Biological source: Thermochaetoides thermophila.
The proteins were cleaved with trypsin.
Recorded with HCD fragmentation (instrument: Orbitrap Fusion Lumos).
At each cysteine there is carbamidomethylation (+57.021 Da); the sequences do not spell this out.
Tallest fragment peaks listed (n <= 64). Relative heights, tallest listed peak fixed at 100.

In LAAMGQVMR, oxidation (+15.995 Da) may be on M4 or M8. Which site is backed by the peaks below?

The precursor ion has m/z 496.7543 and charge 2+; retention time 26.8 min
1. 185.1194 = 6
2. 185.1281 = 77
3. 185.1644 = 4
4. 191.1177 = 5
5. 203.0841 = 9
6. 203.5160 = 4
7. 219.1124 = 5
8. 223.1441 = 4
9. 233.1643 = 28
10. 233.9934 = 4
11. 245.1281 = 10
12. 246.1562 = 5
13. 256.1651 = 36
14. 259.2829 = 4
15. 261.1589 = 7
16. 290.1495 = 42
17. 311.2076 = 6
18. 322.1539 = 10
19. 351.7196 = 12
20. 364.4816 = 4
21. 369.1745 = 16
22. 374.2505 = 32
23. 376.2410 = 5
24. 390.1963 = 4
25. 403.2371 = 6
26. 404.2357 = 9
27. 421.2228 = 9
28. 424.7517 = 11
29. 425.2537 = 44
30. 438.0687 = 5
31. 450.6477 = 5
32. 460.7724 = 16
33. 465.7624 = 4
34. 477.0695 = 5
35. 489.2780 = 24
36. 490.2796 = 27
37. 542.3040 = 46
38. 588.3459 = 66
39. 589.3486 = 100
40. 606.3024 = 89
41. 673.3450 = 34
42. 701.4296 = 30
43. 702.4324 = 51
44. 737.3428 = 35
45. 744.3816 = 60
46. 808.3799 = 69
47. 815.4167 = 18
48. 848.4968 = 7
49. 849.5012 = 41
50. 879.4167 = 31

The peptide is LAAMGQVM(ox)R, with the modification on M8. Modification at M8 explains y2 at 322.1539, y3 at 421.2228 and y5 at 606.3024; modification at M4 does not.

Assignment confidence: near certain
Labelled peaks: b2 at 185.13, b3 at 256.17, y2 at 322.15, y6^2 at 369.17, y3 at 421.22, y5-CH4SO at 542.30, y5 at 606.30, y6-CH4SO at 673.35, y6 at 737.34, y7-CH4SO at 744.38, y7 at 808.38, y8-CH4SO at 815.42, y8 at 879.42
Looks chimeric with: AAFIVDKAR, charge 2, m/z 495.79; its peaks: y2 at 246.16, b3 at 290.15, y3 at 374.25, y4 at 489.28, y5 at 588.35, y6 at 701.43, y7 at 848.50